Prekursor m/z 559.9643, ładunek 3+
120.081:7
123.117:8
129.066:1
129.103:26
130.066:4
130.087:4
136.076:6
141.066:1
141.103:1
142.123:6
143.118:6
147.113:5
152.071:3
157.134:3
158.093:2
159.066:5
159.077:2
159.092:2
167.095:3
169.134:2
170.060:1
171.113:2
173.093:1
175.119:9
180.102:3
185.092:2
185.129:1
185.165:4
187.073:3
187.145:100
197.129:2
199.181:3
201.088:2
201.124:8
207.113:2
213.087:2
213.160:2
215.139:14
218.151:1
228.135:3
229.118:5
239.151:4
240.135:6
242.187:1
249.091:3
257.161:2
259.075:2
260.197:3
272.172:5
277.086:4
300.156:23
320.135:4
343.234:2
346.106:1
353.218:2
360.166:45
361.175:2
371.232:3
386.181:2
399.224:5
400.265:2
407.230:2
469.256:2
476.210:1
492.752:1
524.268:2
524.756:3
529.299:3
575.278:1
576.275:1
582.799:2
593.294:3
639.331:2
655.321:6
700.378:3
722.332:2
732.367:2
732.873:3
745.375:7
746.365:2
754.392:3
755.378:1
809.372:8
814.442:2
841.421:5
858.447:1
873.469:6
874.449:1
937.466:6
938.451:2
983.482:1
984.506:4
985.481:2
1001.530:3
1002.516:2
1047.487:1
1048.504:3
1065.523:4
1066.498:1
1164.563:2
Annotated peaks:
- 147.113: y1 +K
- 260.197: y2 +L
- 407.230: y3 +M[Oxidation]
- 593.294: y5 +GE
- 722.332: y6 +E
- 809.372: y7 +S
- 937.466: y8 +K
- 1065.523: y9 +Q
- 582.799: y10^2+ +V
- 639.331: y11^2+ +L
- 732.367: y13^2+ +AD
- 215.139: b2 +TI
- 129.103: y1-H2O
- 130.087: y1-NH3
- 242.187: y2-H2O
- 343.234: y3-CH4SO
- 529.299: y5-CH4SO
- 575.278: y5-H2O
- 576.275: y5-NH3
- 745.375: y7-CH4SO
- 873.469: y8-CH4SO
- 1001.530: y9-CH4SO
- 1048.504: y9-NH3
- 524.268: y9-H2O^2+
- 524.756: y9-NH3^2+
- 700.378: y13-CH4SO^2+
- 197.129: b2-H2O
- 187.145: a2
- 300.156: internal-IAD
- 399.224: internal-ADLV
- 732.873: y13^2+ iso1
Peptide call: TIADLVQKSEGEM[Oxidation]LK
Assignment confidence: 0.99
Modifications: oxidation on M13
Molecular formula: C71H124N18O26S
Calculated monoisotopic mass: 1676.8655 Da
Mass error: +3.3 ppm
Backbone bonds with an ion: 11 of 14

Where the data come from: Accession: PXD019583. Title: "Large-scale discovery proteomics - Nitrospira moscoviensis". The sample was sourced from Nitrospira moscoviensis. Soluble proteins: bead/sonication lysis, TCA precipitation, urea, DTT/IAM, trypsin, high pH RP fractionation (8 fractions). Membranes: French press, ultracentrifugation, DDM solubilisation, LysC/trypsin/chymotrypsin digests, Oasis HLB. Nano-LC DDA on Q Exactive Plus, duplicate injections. Sample conditions: strain: M-1; genome: NZ_CP011801.1; material: cells; medium: NOB mineral salts medium with nitrite; setting: membrane bioreactor, steady state; extract: membrane protein fraction (DDM solubilised). The sample was digested using trypsin.